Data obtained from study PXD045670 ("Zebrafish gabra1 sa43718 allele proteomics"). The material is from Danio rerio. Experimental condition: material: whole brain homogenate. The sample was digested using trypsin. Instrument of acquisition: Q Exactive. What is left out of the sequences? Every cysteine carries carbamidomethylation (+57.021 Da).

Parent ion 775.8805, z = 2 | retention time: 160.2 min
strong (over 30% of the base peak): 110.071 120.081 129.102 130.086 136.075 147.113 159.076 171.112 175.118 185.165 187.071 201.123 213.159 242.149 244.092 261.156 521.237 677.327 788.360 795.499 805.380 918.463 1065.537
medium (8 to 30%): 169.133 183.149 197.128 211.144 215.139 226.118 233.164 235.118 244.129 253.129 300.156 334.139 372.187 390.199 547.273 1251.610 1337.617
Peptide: IGEGEFIQGVMENK 99%
Mods: none
Formula: C67H107N17O23S
Error: +1.2 ppm
Share of listed intensity explained: 61%
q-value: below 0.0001
Source protein: Recoverin a (rcvrna, Q4V8S2)
Position in protein: 167-180
Precursor neutral mass: 1549.746 Da
Residues the ladder does not order: I1-G2, G4-E5, G9-V10
Fragment ions:
120.081  immonium F
129.102  y1-H2O
130.086  y1-NH3
147.113  y1
159.076  int(GE-CO)
171.112  b2
187.071  int(GE)
242.149  int(IQ)
244.092  int(EN)
244.129  y2-NH3
261.156  y2
300.156  b3
334.139  int(GEF)
372.187  y3-H2O
390.199  y3
521.237  y4
677.327  y6
788.360  y7-NH3
805.380  y7
918.463  y8
1065.537  y9
1251.610  y11